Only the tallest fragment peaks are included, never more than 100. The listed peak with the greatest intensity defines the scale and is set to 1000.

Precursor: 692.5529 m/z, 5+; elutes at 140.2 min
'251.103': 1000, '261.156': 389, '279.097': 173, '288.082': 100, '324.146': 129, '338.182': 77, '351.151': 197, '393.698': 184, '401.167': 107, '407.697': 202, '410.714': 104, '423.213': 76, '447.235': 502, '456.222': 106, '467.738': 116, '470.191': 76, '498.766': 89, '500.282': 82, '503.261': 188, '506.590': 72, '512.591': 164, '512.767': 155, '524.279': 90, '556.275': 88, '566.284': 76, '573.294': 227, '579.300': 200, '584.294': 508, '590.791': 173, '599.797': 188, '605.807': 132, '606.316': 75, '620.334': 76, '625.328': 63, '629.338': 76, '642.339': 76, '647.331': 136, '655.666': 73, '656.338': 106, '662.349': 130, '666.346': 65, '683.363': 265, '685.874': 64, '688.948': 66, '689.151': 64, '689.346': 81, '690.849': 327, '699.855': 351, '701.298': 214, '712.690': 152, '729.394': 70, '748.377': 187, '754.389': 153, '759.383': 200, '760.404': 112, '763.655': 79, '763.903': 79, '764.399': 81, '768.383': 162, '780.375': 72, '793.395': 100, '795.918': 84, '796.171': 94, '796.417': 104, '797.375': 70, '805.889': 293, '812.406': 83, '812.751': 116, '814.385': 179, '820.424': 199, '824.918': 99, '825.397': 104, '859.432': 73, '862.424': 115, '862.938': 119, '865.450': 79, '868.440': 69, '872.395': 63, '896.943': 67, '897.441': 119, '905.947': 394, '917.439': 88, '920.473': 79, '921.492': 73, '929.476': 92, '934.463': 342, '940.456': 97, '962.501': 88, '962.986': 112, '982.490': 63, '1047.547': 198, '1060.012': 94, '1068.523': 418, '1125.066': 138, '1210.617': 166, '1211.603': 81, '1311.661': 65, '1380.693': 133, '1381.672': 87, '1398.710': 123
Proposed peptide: DYEHRLPLSSISHLSIDGDLYLNHVHWGGK [99%]
Theoretical neutral mass: 3457.7167 Da | Backbone bonds with an ion: 23 of 29 | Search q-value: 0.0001 | Protein's organism: Caenorhabditis elegans | Order taken from the database: D1-Y2, E3-R5, G18-D19, G28-K30
Interpreted peaks: 251.103 a2+ | 261.156 y3+ | 279.097 b2+ | 288.082 internal DGD | 324.146 internal HW | 338.182 internal ISH | 351.151 b5++ | 401.167 internal IDGD | 407.697 b6++ | 410.714 y7++ | 423.213 internal EHR | 447.235 y4+ | 456.222 b7++ | 467.738 y8++ | 512.591 b13+++ | 512.767 b8++ | 524.279 y9++ | 556.275 b9++ | 579.300 b15+++ | 584.294 y5+ | 590.791 b10-H2O++ | 599.797 b10++ | 605.807 y10++ | 647.331 b11-H2O++ | 656.338 b11++ | 662.349 y11++ | 683.363 y6+ | 688.948 p-H2O^5 | 689.151 p-NH3^5 | 689.346 p-NH3^5 M+1 | 690.849 b12-H2O++ | 699.855 b12++ | 701.298 b5+ | 712.690 b19+++ | 748.377 y13++ | 754.389 y20+++ | 759.383 b13-H2O++ | 768.383 b13++ | 797.375 y14-NH3++ | 805.889 y14++ | 812.406 y22+++ | 814.385 b6+ | 820.424 y7+ | 824.918 b14++ | 859.432 b15-H2O++ | 862.424 y15++ | 868.440 b15++ | 896.943 y16-H2O++ | 897.441 y16-NH3++ | 905.947 y16++ | 917.439 y8-NH3+ | 934.463 y8+ | 962.501 y17++ | 982.490 b17++ | 1047.547 y9+ | 1060.012 b19-NH3++ | 1068.523 b19++ | 1125.066 b20++ | 1210.617 y10+ | 1311.661 b11+ | 1380.693 b12-H2O+ | 1381.672 b12-NH3+ | 1398.710 b12+

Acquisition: The study covers Caenorhabditis elegans and Homo sapiens. Peptides were generated by digestion with trypsin. Instrument: Q Exactive HF; fragmentation: HCD.